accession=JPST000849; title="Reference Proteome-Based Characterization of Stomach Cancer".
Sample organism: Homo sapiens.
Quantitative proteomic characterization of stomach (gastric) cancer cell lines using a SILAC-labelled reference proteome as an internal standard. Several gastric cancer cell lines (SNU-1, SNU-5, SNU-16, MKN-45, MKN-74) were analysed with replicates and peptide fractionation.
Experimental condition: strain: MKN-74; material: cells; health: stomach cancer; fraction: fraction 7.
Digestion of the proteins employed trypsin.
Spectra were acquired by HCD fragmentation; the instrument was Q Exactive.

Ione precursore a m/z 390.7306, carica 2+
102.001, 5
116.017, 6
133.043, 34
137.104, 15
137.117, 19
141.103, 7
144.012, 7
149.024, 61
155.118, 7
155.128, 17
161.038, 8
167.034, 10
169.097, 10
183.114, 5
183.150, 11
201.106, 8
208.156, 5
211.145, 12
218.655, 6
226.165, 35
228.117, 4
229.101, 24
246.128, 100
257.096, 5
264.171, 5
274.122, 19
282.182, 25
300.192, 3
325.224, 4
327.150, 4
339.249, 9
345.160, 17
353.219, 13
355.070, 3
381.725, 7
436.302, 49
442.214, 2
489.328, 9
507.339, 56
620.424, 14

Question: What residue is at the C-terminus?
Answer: K, lysine.

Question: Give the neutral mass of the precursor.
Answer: Applying (m/z − 1.00728) × 2 yields 779.447 Da.

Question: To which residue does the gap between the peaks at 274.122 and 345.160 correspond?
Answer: The two peaks differ by 71.038; this matches alanine (A), residue mass 71.037.

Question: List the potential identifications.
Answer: MAAAPALK[+8.0142] (0.90)

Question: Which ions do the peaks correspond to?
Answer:
137.117	y1-H2O
141.103	internal AP-CO
155.128	y1
169.097	internal AP
218.655	y4(2+)
246.128	a3
274.122	b3
282.182	internal PAL
327.150	b4-H2O
339.249	y3
345.160	b4
353.219	internal APAL
381.725	prec-H2O(2+)
436.302	y4
442.214	b5
507.339	y5

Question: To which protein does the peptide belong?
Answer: Alpha-mannosidase 2C1 (MAN2C1, Q9NTJ4), residues 1 to 8.